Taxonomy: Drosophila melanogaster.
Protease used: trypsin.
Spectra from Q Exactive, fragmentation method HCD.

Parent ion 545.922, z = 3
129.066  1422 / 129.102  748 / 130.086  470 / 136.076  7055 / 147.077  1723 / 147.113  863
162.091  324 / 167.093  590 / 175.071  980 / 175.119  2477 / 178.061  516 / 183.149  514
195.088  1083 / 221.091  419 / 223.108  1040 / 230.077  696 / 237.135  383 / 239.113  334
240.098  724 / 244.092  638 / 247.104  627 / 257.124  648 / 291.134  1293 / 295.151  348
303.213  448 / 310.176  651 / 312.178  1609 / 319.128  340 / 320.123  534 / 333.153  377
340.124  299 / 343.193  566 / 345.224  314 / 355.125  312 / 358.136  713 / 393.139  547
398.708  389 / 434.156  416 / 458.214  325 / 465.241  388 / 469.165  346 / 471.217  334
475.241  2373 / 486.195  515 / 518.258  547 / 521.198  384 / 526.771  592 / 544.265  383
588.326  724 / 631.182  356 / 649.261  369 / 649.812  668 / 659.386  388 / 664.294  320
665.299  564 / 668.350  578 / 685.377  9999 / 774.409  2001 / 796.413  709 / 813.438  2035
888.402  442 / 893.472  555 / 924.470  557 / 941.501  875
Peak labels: 136.076 (imm Y), 147.077 (a2), 175.071 (b2), 175.119 (y1), 221.091 (YG internal), 230.077 (GGD internal), 244.092 (DQ internal), 257.124 (QQ internal), 295.151 (y2-NH3), 312.178 (y2), 320.123 (b3-H2O), 343.193 (y5^2), 358.136 (GGDQ internal), 393.139 (YGGD internal), 398.708 (y6-NH3^2), 458.214 (y3-NH3), 475.241 (y3), 526.771 (y8-NH3^2), 588.326 (y4), 649.812 (y11^2), 668.350 (y5-NH3), 685.377 (y5), 796.413 (y6-NH3), 813.438 (y6), 924.470 (y7-NH3), 941.501 (y7)
Peptide candidates:
- SSYGGDQQQPIYHR (confident, 99%)
Chemical formula: C70H102N22O24 | Explained intensity: 64% | Bond coverage: 9 of 13 | Specificity: one end was not made by the enzyme